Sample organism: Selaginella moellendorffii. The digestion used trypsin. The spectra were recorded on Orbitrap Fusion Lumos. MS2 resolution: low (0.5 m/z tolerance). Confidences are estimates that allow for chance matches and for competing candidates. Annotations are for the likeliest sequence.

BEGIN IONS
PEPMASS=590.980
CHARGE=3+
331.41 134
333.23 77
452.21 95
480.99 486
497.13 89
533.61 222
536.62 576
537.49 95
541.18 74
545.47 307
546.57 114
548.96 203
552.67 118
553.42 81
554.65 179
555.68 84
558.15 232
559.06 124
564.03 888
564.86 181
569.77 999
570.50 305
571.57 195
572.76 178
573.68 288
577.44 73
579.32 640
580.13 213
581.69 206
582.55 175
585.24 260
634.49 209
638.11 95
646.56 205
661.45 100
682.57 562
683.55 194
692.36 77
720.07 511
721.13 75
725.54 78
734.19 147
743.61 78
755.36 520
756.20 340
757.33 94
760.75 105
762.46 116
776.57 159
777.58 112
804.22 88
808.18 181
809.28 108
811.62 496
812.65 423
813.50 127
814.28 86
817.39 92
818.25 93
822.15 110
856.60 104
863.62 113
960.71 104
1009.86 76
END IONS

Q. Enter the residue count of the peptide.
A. Number of residues: 16.

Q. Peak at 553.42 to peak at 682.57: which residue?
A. Here the gap is 129.15, a match for glutamate (E) with its residue mass of 129.04.

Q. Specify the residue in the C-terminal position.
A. K (lysine).

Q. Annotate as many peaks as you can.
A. y6 = 634.49, y7 = 762.46, y8 = 863.62, y9 = 960.71, y9(2+) = 480.99, y10(2+) = 545.47, y15(2+) = 808.18, b5 = 553.42, b6 = 682.57, b7 = 811.62, b9 = 1009.86, b10(2+) = 569.77, b13(2+) = 734.19, b15-18(2+) = 804.22, parent-18(3+) = 585.24, b6+i = 683.55

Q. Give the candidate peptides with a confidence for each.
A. RPVVTEEPTKAEEASK (firm)

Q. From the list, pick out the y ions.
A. y6, y7, y8, y9, y10 and y15.

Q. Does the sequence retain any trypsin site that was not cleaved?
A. 1, namely after K10.

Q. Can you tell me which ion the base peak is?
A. The peak at m/z 569.77 is b10(2+): the first 10 residues (RPVVTEEPTK), charge 2+.